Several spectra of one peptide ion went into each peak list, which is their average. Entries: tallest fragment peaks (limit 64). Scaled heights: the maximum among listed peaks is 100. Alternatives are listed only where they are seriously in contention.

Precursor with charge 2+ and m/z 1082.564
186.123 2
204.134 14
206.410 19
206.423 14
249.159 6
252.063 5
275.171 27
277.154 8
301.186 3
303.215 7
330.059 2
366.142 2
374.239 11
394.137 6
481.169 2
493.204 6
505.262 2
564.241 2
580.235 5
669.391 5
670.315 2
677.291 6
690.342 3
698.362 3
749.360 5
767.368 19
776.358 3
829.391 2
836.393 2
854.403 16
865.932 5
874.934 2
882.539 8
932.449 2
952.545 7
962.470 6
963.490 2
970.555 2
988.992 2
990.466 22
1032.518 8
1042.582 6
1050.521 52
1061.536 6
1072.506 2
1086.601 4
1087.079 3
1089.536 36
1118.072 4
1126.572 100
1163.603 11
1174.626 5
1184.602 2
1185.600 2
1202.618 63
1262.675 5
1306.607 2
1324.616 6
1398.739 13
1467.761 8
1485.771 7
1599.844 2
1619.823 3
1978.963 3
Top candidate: YLLDQGYHVIPVS[Phospho]PKVAGK
Confidence: very strong
PTMs: phosphorylation on S13; Chemical formula: C98H155N24O29P; Calculated monoisotopic mass: 2163.1129 Da; Matched intensity: 39%; From protein: Uncharacterized protein YccU (yccU, P75874); Location: 35-53
Assigned peaks:
186.12	y2-H2O
204.13	y2
249.16	a2
275.17	y3
277.15	b2
374.24	y4
505.26	b4
690.34	b6
749.36	y7-NH3
962.47	a8
963.49	a8 iso1
990.47	b8
1061.54	a9
1072.51	b9-NH3
1089.54	b9
1174.63	a10
1184.60	b10-H2O
1185.60	b10-NH3
1202.62	b10
1398.74	b12
1467.76	b13-H3PO4

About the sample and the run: Species of origin: Escherichia coli. Fragmented by HCD.